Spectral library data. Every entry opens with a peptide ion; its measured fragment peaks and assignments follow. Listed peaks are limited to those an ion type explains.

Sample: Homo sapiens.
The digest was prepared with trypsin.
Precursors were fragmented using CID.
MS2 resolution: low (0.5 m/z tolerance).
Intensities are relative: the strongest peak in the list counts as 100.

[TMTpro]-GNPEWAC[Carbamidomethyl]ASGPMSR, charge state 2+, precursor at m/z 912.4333
362.4 [14%] b1
448.4 [12%] a2
476.4 [50%] b2
547.4 [14%] y5
634.4 [18%] y6
674.5 [9%] a4
702.5 [38%] b4
705.5 [14%] y7
860.6 [12%] a5
865.5 [32%] y8
888.6 [29%] b5
903.9 [26%] precursor-H2O++
936.5 [35%] y9
959.6 [25%] b6
1119.7 [16%] b7
1122.6 [67%] y10
1123.7 [8%] y10 isotope
1190.7 [19%] b8
1251.8 [7%] y11
1277.8 [17%] b9
1334.8 [8%] b10
1348.8 [100%] y12
1349.7 [26%] y12 isotope
1462.9 [14%] y13
1649.9 [8%] b13
Probability correct: 99%